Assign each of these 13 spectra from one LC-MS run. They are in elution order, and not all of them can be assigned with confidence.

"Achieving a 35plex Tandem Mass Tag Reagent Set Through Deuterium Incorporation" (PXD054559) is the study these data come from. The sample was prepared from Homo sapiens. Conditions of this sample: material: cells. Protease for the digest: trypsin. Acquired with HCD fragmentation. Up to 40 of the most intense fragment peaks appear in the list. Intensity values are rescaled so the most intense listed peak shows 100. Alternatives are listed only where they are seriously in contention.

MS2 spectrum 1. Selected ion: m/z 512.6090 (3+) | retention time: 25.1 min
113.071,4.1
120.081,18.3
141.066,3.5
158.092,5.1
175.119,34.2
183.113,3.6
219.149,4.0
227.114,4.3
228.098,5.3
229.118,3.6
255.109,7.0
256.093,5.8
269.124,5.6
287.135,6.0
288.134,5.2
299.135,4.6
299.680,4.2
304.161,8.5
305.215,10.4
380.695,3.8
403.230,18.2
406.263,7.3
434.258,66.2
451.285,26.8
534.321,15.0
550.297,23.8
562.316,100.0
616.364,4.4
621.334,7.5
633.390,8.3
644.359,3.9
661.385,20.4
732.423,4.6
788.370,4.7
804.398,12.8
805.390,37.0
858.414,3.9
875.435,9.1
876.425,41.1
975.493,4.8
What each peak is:
- 113.071: int. S[Dehydrated]A-CO
- 120.081: F immonium
- 141.066: int. S[Dehydrated]A
- 158.092: y1-NH3
- 175.119: y1
- 229.118: int. VE
- 255.109: int. ANS[Dehydrated]
- 287.135: y2-NH3
- 288.134: int. S[Dehydrated]AF
- 304.161: y2
- 305.215: whole tag
- 403.230: y3
- 406.263: a1
- 434.258: b1
- 534.321: a2
- 550.297: y4
- 562.316: b2
- 621.334: y5
- 633.390: a3
- 644.359: b3-NH3
- 661.385: b3
- 732.423: b4
- 804.398: y7
- 858.414: y8-NH3
- 875.435: y8
Peptide: [TMTpro]-EQVANS[Dehydrated]AFVER
ID confidence: 90%
Lower-ranked matches: none
Precursor mass error: -0.8 ppm | Stretches of unproven order: N5-S6

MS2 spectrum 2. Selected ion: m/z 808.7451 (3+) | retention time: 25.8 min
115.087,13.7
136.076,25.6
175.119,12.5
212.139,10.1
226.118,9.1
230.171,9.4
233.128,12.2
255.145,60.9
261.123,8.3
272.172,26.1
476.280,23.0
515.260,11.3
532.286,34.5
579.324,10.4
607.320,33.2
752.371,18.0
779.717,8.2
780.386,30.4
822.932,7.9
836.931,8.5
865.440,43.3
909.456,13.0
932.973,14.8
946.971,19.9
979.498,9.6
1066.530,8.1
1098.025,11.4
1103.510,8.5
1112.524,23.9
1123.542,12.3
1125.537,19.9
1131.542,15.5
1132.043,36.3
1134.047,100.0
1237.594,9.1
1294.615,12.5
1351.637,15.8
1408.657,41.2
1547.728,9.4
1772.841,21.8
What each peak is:
- 136.076: Y immonium
- 175.119: y1
- 226.118: int. PQ
- 233.128: int. YP-CO
- 255.145: y2-NH3
- 261.123: int. YP
- 272.172: y2
- 476.280: b2
- 515.260: y4-NH3
- 532.286: y4
- 579.324: a3
- 607.320: b3
- 752.371: y6
- 780.386: b15(2+)
- 836.931: b16(2+)
- 909.456: y19(2+)
- 946.971: b18(2+)
- 979.498: y9
- 1066.530: y10
- 1123.542: y11
- 1237.594: y13
- 1294.615: y14
- 1351.637: y15
- 1408.657: y16
Peptide: [TMTpro]-GNMPQR[Dimethyl]GGGGGGSGGIGYPYPR
ID confidence: 85%
Lower-ranked matches: none
Precursor mass error: +1.9 ppm | Source protein: Heterogeneous nuclear ribonucleoprotein U (HNRNPU, Q00839) | Stretches of unproven order: G1-N2, P4-R6, G17-Y18, P19-Y20

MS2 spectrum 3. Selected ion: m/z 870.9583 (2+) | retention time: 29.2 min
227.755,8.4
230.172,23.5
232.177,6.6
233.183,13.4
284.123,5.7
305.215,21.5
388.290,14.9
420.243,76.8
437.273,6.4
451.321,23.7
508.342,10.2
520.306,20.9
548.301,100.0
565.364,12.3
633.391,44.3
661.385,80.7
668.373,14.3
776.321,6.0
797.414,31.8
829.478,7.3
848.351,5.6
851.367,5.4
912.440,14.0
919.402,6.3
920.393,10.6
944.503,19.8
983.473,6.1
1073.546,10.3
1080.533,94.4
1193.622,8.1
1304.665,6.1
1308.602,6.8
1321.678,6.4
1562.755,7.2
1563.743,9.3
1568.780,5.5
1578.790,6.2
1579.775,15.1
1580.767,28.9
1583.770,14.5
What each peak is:
- 284.123: int. PAD
- 305.215: whole tag
- 420.243: b1
- 451.321: y1
- 520.306: a2
- 548.301: b2
- 565.364: y2
- 633.391: a3
- 661.385: b3
- 668.373: y3
- 797.414: y4
- 829.478: b5
- 912.440: y5
- 944.503: b6
- 983.473: y6
- 1073.546: b7
- 1080.533: y7
- 1193.622: y8
- 1321.678: y9
Peptide: [TMTpro]-DQLPADECNK[TMTpro]
ID confidence: 99%
Lower-ranked matches: none
Precursor mass error: +0.6 ppm | Source protein: Stress-70 protein, mitochondrial (HSPA9, P38646) | Stretches of unproven order: none

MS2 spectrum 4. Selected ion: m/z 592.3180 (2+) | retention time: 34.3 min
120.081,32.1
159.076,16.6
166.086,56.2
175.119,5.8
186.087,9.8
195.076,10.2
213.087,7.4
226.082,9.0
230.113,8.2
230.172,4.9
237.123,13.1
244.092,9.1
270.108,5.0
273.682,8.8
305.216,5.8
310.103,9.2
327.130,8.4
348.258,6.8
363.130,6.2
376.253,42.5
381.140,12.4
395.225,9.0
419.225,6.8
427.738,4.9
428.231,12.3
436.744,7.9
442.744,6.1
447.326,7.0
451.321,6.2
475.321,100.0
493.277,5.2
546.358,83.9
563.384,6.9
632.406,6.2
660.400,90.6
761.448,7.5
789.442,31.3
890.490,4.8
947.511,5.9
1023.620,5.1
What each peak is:
- 120.081: F immonium
- 159.076: int. TG
- 166.086: y1
- 186.087: int. AN
- 226.082: int. NE-H2O
- 230.113: int. TGA
- 237.123: y2
- 244.092: int. NE
- 305.216: whole tag
- 348.258: a1
- 376.253: b1
- 447.326: a2
- 475.321: b2
- 546.358: b3
- 632.406: a4
- 660.400: b4
- 761.448: a5
- 789.442: b5
- 890.490: b6
- 947.511: b7
Peptide: [TMTpro]-AVANETGAF
ID confidence: 99%
Lower-ranked matches: none
Precursor mass error: +0.8 ppm | Source protein: Transitional endoplasmic reticulum ATPase (VCP, P55072) | Stretches of unproven order: none

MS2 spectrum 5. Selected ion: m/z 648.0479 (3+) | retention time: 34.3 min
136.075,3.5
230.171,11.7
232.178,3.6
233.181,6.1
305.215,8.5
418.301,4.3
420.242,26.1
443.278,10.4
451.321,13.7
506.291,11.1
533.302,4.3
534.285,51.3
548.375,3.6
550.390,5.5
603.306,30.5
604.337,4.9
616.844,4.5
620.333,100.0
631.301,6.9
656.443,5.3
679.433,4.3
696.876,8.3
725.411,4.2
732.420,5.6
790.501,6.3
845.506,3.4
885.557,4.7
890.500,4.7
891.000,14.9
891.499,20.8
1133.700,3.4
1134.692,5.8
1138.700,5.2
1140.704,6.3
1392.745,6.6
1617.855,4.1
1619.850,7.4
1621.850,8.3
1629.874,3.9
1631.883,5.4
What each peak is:
- 136.075: Y immonium
- 305.215: whole tag
- 418.301: b1
- 443.278: b5(2+)
- 451.321: y1
- 550.390: y2
- 656.443: b3-NH3
- 679.433: y3
- 696.876: b9(2+)
- 885.557: b5
- 1392.745: b9
Peptide: [TMTpro]-IVRPDNTYEVK[TMTpro]
ID confidence: 85%
Lower-ranked matches: none
Precursor mass error: +2.0 ppm | Source protein: Calreticulin (CALR, P27797) | Stretches of unproven order: V2-D5, N6-Y8

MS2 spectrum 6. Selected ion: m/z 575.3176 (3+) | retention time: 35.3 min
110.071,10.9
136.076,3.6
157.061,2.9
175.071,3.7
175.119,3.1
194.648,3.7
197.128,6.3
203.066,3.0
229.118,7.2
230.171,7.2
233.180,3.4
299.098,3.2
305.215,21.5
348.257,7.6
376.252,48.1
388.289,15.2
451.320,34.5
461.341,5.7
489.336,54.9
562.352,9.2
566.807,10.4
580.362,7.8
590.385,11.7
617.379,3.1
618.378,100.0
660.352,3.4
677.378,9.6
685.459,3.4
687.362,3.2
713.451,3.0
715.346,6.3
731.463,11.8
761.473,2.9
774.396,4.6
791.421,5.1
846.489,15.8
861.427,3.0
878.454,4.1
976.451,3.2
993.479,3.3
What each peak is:
- 175.071: int. DS-CO
- 203.066: int. DS
- 229.118: int. LD
- 299.098: int. SNN[Ammonia-loss]
- 305.215: whole tag
- 348.257: a1
- 376.252: b1
- 451.320: y1
- 461.341: a2
- 489.336: b2
- 562.352: y2-H2O
- 580.362: y2
- 590.385: a3
- 618.378: b3
- 660.352: y3-NH3
- 677.378: y3
- 713.451: b4-H2O
- 731.463: b4
- 774.396: y4-NH3
- 791.421: y4
- 846.489: b5
- 861.427: y5-NH3
- 878.454: y5
- 976.451: y6-NH3
- 993.479: y6
Peptide: [TMTpro]-ALELDSNN[Ammonia-loss]EK[TMTpro]
ID confidence: 70%
Lower-ranked matches: none

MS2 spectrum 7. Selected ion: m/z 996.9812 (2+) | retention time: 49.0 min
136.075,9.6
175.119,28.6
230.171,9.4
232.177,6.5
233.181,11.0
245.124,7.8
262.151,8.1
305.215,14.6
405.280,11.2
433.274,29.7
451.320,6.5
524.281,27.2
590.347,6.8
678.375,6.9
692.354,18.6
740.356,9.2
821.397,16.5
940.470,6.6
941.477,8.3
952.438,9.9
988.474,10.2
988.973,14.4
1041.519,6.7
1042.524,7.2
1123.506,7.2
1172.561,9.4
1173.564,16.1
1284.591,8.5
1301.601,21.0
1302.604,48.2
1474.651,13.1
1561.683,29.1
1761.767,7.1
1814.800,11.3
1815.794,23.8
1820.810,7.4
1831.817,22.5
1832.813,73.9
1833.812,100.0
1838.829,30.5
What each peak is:
- 136.075: Y immonium
- 175.119: y1
- 245.124: y2-NH3
- 262.151: y2
- 305.215: whole tag
- 405.280: a1
- 433.274: b1
- 524.281: y4
- 692.354: b4
- 740.356: y6
- 821.397: b5
- 940.470: y8
- 952.438: b6
- 988.474: p-NH3(2+)
- 988.973: p-NH3(2+) isotope
- 1041.519: y9
- 1042.524: y9 isotope
- 1172.561: y10
- 1301.601: y11
Peptide: [TMTpro]-QSGDEMTSLSEYVSR
ID confidence: 99%
Lower-ranked matches: none
Precursor mass error: +2.4 ppm | Source protein: Heat shock protein HSP 90-beta (HSP90AB1, P08238) | Stretches of unproven order: S2-D4, S8-L9, S10-E11, Y12-V13

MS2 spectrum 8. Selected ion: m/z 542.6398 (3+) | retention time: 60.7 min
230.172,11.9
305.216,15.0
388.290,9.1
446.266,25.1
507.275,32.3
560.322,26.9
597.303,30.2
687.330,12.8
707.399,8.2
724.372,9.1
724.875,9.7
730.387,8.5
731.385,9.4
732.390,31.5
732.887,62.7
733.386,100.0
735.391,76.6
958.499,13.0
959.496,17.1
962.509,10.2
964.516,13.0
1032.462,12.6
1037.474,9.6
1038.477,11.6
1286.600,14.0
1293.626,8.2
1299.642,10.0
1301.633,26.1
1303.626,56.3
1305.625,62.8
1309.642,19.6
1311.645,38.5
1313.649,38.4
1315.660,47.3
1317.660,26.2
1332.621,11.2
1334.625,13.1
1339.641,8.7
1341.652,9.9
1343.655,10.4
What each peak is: nothing assigned
Peptide: no reliable match

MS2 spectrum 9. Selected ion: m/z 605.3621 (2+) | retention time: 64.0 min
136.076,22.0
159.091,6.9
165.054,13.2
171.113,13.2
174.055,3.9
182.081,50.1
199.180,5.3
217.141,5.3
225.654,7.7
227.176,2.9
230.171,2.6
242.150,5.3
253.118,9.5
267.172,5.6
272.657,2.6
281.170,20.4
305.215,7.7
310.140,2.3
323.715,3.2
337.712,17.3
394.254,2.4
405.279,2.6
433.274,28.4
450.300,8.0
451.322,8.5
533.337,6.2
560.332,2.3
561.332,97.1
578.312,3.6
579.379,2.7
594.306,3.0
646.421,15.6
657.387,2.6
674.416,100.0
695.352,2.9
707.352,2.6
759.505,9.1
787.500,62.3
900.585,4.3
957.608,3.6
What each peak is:
- 136.076: Y immonium
- 171.113: int. IG
- 182.081: y1
- 199.180: int. LL-CO
- 227.176: int. LL
- 242.150: int. QL
- 253.118: y2
- 305.215: whole tag
- 310.140: y3
- 405.279: a1
- 433.274: b1
- 533.337: a2
- 561.332: b2
- 646.421: a3
- 657.387: b3-NH3
- 674.416: b3
- 759.505: a4
- 787.500: b4
- 900.585: b5
- 957.608: b6
Peptide: [TMTpro]-QQLLIGAY
ID confidence: 99%
Lower-ranked matches: none
Precursor mass error: +0.6 ppm | Source protein: T-complex protein 1 subunit eta (CCT7, Q99832) | Stretches of unproven order: none

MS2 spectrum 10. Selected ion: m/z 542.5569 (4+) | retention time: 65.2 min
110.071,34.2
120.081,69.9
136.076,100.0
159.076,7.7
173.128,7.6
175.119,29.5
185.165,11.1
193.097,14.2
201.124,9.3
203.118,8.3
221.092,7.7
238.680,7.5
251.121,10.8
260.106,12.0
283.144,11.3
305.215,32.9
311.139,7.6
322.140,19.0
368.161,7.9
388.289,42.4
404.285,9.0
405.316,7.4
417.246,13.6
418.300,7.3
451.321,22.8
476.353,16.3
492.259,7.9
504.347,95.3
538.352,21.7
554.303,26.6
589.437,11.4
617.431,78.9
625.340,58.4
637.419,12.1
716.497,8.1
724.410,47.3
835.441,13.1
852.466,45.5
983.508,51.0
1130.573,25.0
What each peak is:
- 110.071: H immonium
- 120.081: F immonium
- 136.076: Y immonium
- 159.076: int. TG
- 173.128: int. VT-CO
- 175.119: y1
- 193.097: int. GY-CO
- 201.124: int. VT
- 221.092: int. GY
- 260.106: int. MQ
- 283.144: int. YF-CO
- 305.215: whole tag
- 311.139: int. YF
- 322.140: int. TGY
- 368.161: int. GYF
- 405.316: a1
- 417.246: y3
- 476.353: a2
- 492.259: y8(2+)
- 504.347: b2
- 554.303: y4
- 589.437: a3
- 617.431: b3
- 625.340: y5
- 716.497: b4
- 724.410: y6
- 835.441: y7-NH3
- 852.466: y7
- 983.508: y8
- 1130.573: y9
Peptide: K[TMTpro]ALVTGYFMQVAHLER
ID confidence: 95%
Lower-ranked matches: none
Precursor mass error: +1.9 ppm | Source protein: ATP-dependent RNA helicase DHX15 (DHX15, O43143) | Stretches of unproven order: K1-A2, T5-Y7, L14-E15

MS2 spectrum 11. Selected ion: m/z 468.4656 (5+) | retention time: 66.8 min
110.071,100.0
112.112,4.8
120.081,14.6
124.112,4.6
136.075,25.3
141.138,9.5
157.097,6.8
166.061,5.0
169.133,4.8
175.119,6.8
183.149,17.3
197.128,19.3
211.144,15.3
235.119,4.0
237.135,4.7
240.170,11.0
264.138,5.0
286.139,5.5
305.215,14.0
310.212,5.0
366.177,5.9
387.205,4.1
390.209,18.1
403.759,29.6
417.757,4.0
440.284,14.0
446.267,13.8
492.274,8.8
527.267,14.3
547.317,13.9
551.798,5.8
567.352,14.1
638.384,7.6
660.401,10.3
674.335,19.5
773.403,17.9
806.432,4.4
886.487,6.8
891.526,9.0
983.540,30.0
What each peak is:
- 110.071: H immonium
- 120.081: F immonium
- 136.075: Y immonium
- 157.097: int. GV
- 169.133: int. T[Dehydrated]L-CO
- 175.119: y1
- 183.149: int. PL-CO
- 197.128: int. T[Dehydrated]L
- 211.144: int. PL
- 235.119: int. HP
- 237.135: int. VH
- 264.138: y4(2+)
- 286.139: int. GVE
- 305.215: whole tag
- 310.212: int. PLV
- 366.177: int. EVH
- 387.205: y6(2+)
- 390.209: y3
- 440.284: a1
- 492.274: y8(2+)
- 527.267: y4
- 551.798: y9-H2O(2+)
- 638.384: b3
- 674.335: y5
- 773.403: y6
- 886.487: y7
- 891.526: b6
- 983.540: y8
Peptide: [TMTpro]-YVAT[Dehydrated]LGVEVHPLVFHTNR
ID confidence: 85%
Lower-ranked matches: none
Precursor mass error: -0.1 ppm | Source protein: GTP-binding nuclear protein Ran (RAN, P62826) | Stretches of unproven order: Y1-A3, T4-G6, V7-H10, T16-N17

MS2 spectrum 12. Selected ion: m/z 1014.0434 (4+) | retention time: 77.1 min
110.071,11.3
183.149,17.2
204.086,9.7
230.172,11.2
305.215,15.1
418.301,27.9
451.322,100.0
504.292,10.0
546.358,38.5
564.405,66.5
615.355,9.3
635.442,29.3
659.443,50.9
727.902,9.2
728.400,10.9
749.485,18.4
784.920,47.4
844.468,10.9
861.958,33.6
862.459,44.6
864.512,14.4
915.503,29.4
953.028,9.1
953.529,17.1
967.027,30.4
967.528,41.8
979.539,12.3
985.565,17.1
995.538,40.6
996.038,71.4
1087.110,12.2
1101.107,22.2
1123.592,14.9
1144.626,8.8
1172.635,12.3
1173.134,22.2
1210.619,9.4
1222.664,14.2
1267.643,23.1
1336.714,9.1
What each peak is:
- 305.215: whole tag
- 418.301: b1
- 451.322: y1
- 546.358: b2
- 564.405: y2
- 635.442: y3
- 659.443: b3
- 727.902: b10(2+)
- 728.400: b10(2+) isotope
- 749.485: y4
- 784.920: b11(2+)
- 861.958: b13(2+)
- 862.459: b13(2+) isotope
- 864.512: y5
- 967.027: b15(2+)
- 967.528: b15(2+) isotope
- 979.539: y6
- 985.565: b6
- 995.538: b16(2+)
- 996.038: b16(2+) isotope
- 1123.592: y8
- 1172.635: b20(2+)
- 1173.134: b20(2+) isotope
- 1210.619: y9
- 1267.643: y10
Peptide: [TMTpro]-IQIPNDSRPENPGPLGPISGVGGGGLGSGSDDNALK[TMTpro] isolated at M+2
ID confidence: 98%
Lower-ranked matches: none
Source protein: WD repeat-containing protein 81 (WDR81, Q562E7) | Stretches of unproven order: P4-D6, S7-E10, P12-G13, P14-L15, P17-G20, V21-L26, G29-S30

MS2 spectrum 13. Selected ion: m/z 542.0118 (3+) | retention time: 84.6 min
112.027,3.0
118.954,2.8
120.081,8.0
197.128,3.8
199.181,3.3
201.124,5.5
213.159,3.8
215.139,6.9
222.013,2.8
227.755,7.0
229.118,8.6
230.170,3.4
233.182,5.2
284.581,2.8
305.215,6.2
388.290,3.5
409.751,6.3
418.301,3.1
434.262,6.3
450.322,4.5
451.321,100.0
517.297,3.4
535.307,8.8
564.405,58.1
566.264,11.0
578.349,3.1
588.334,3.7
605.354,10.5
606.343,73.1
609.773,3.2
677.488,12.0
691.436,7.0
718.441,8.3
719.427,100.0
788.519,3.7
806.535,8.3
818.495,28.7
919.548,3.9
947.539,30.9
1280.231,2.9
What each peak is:
- 201.124: int. VE-CO
- 213.159: int. LV
- 229.118: int. VE
- 305.215: whole tag
- 434.262: b1
- 451.321: y1
- 517.297: b2-H2O
- 535.307: b2
- 564.405: y2
- 578.349: a3
- 588.334: b3-H2O
- 606.343: b3
- 677.488: y3
- 691.436: a4
- 719.427: b4
- 788.519: y4-H2O
- 806.535: y4
- 818.495: b5
- 919.548: a6
- 947.539: b6
Peptide: [TMTpro]-Q[Deamidated]TALVELLK[TMTpro]
ID confidence: 99%
Lower-ranked matches: none
Precursor mass error: +1.9 ppm | Source protein: Albumin (ALB, P02769) | Stretches of unproven order: none